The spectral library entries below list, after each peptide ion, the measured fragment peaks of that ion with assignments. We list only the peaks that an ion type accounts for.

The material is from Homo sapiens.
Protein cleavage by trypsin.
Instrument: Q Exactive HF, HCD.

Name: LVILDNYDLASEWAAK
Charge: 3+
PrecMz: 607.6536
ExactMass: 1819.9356
MZ: [129.102, 130.086, 136.076, 147.113, 159.092, 185.165, 201.124, 213.160, 218.150, 289.187, 326.244, 342.202, 393.141, 474.199, 475.266, 604.309, 668.398, 691.341, 762.378, 875.463, 946.490, 990.492]
intensity: [343, 191, 999, 289, 250, 775, 192, 783, 316, 256, 334, 133, 106, 132, 410, 148, 137, 786, 748, 273, 143, 195]
ann: ["y1-H2O", "y1-NH3", "Imm-Y", "y1", "Imm-W", "a2", "y2-NH3", "b2", "y2", "y3", "b3", "int(ILD)", "int(DNY)", "int(ASEW)", "y4", "y5", "b6", "y6", "y7", "y8", "b8", "y9"]
Posterior probability: 0.99

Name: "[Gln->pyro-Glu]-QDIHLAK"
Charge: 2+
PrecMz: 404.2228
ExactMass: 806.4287
MZ: [129.102, 130.086, 147.113, 200.140, 201.123, 218.150, 234.650, 291.192, 322.188, 331.234, 449.214, 468.293, 477.209, 562.298, 590.294, 633.339, 661.330]
intensity: [999, 641, 924, 83, 103, 372, 184, 123, 274, 312, 423, 271, 819, 130, 313, 103, 150]
ann: ["y1-H2O", "y1-NH3", "y1", "y2-H2O", "y2-NH3", "y2", "y4^2", "y5^2", "int(HLA)", "y3", "a4", "y4", "b4", "a5", "b5", "a6", "b6"]
Posterior probability: 0.99